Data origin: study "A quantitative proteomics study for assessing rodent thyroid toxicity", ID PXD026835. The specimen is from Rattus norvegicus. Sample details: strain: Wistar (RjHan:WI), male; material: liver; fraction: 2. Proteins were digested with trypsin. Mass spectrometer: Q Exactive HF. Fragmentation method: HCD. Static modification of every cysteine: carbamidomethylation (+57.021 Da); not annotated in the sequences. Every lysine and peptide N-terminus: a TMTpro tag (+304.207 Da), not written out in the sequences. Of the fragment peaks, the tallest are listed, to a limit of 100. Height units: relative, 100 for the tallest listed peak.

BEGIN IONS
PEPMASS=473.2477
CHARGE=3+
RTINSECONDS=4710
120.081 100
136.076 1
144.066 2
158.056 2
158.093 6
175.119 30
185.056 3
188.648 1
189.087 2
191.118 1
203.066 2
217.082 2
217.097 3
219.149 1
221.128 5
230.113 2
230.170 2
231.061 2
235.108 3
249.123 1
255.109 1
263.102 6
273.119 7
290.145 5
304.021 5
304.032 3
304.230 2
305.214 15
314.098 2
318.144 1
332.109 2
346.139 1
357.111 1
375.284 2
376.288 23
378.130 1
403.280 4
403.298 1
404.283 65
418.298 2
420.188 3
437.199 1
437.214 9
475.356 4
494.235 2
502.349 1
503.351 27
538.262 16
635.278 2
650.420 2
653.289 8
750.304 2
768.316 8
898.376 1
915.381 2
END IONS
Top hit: VVFDDTFDR
Match probability: 99%
Chemical formula: C58[13C]7H97N13[15N]2O20; Calculated mass: 1416.7210 Da; Matched intensity: 89%; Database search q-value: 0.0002; Species: Rattus norvegicus; Measured neutral mass: 1416.721 Da; Order not shown by the fragments: none
Peak assignments: Imm-F 120.081, y1-NH3 158.093, y1 175.119, int. DT-CO 189.087, int. DD-CO 203.066, int. DT 217.082, int. TF-CO 221.128, int. DD 231.061, int. FD-CO 235.108, int. TF 249.123, int. FD 263.102, y2-NH3 273.119, y2 290.145, cleaved tag 305.214, int. DDT-H2O 314.098, y5-H2O 2+ 318.144, int. DDT 332.109, a1 376.288, int. FDD 378.130, b1 404.283, y3-NH3 420.188, y3 437.214, a2 475.356, b2 503.351, y4 538.262, y5-H2O 635.278, b3 650.420, y5 653.289, y6-H2O 750.304, y6 768.316, y7 915.381